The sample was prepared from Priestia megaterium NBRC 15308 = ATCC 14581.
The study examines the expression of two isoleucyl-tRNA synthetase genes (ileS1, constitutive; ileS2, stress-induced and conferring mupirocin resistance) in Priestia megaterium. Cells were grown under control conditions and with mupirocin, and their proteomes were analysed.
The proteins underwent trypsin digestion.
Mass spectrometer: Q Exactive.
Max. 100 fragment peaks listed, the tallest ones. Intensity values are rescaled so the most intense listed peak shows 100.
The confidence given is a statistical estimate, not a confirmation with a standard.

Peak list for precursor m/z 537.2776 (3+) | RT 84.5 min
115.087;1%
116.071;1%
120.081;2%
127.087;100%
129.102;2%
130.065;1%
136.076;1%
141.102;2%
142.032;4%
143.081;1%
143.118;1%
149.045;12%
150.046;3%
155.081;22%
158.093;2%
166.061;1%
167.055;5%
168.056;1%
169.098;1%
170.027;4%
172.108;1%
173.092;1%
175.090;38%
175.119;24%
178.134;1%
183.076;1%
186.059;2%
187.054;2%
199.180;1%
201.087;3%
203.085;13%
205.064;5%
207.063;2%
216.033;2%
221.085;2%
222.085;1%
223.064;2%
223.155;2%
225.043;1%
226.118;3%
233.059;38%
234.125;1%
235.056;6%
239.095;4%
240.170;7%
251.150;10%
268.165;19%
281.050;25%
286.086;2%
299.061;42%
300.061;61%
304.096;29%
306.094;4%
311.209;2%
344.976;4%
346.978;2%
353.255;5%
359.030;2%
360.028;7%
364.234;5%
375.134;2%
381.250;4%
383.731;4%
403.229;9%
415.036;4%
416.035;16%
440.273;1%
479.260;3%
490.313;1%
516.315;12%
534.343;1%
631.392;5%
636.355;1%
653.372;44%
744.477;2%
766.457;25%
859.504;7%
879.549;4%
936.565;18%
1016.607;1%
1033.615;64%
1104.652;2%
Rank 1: AMCEAAPGIIHLLDR 99%
Monoisotopic mass: 1608.8116 Da; Bond coverage: 11 of 14; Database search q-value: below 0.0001; Taxon: Priestia megaterium
Interpreted peaks: [(175.119, "y1"), (403.229, "y3"), (516.315, "y4"), (653.372, "y5"), (766.457, "y6"), (383.731, "y6²⁺"), (879.549, "y7"), (440.273, "y7²⁺"), (936.565, "y8"), (1033.615, "y9"), (1104.652, "y10"), (203.085, "b2"), (306.094, "b3"), (158.093, "y1-NH3"), (175.090, "a2"), (226.118, "internal APG"), (268.165, "internal PGI"), (286.086, "internal CEA-H2O"), (304.096, "internal CEA"), (364.234, "internal IIH"), (375.134, "internal CEAA"), (381.250, "internal PGII"), (479.260, "internal HLLD"), (631.392, "internal PGIIHL")]